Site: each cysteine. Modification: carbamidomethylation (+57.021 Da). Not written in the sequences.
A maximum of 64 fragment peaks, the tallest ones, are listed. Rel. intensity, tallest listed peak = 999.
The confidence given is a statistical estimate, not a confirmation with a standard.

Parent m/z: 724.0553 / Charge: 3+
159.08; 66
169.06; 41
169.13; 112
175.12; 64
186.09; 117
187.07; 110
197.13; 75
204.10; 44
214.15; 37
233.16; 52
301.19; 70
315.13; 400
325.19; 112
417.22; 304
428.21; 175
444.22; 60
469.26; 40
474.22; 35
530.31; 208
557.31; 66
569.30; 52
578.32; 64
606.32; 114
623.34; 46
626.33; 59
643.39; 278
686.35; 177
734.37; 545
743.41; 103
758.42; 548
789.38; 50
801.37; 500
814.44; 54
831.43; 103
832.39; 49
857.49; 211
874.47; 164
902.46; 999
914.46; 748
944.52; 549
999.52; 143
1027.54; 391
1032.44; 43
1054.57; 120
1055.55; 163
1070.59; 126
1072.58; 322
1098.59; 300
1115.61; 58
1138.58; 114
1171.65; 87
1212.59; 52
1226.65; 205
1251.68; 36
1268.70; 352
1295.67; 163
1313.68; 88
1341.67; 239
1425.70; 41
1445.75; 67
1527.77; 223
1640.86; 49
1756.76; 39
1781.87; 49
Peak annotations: 175.12 y1 +R, 417.22 y4 +GQG, 530.31 y5 +L, 643.39 y6 +L, 758.42 y7 +D, 857.49 y8 +V, 944.52 y9 +S, 1072.58 y10 +Q, 1171.65 y11 +V, 1268.70 y12 +P, 469.26 b4, 606.32 b5 +H, 734.37 b6 +Q, 831.43 b7 +P, 902.46 b8 +A, 999.52 b9 +P, 1098.59 b10 +V, 1226.65 b11 +Q, 1313.68 b12 +S, 1527.77 b14 +VD, 1640.86 b15 +L, 1054.57 y10-H2O, 1055.55 y10-NH3, 1251.68 y12-NH3, 1295.67 b12-H2O, 233.16 a2, 578.32 a5, 874.47 a8, 1070.59 a10, 169.13 internal-PV-CO, 186.09 internal-GQ, 197.13 internal-PV, 325.19 internal-PVQ, 474.22 internal-AHHQ
Proposed peptide: LFAHHQPAPVQSVDLLGQGR (99%)
Theoretical neutral mass: 2169.1443 Da | Error: -0.1 ppm | Intensity explained: 64% | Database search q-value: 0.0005 | Source protein: Phosphoribosylformylglycinamidine synthase (purL, A0A7H8UE33) | Location: 149-168 | Taxon: Enterobacter cloacae

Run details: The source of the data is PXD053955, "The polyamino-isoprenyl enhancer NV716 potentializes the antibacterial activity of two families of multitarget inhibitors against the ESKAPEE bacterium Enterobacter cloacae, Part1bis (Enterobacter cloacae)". Source organism: Enterobacter cloacae. The study tests whether the membrane-permeabilizing enhancer NV716 lets oxadiazolone (OX) and cyclipostin/cyclophostin (CyC) inhibitors act on Enterobacter cloacae. It identifies their protein targets by click-chemistry activity-based protein profiling. Cultures were treated with alkyne probes iBPyneOX or CyC32yne plus NV716, or DMSO plus NV716 as the control. Biotin-clicked proteins were enriched on streptavidin and compared by label-free quantification. The sample: strain: ATCC 23355; material: cell lysate; extract: streptavidin enrichment of click-labelled proteins. The peptides result from digestion with trypsin. Instrument for these spectra: Q Exactive Plus. Fragment m/z values are singly charged equivalents where a charge could be assigned, and as recorded otherwise.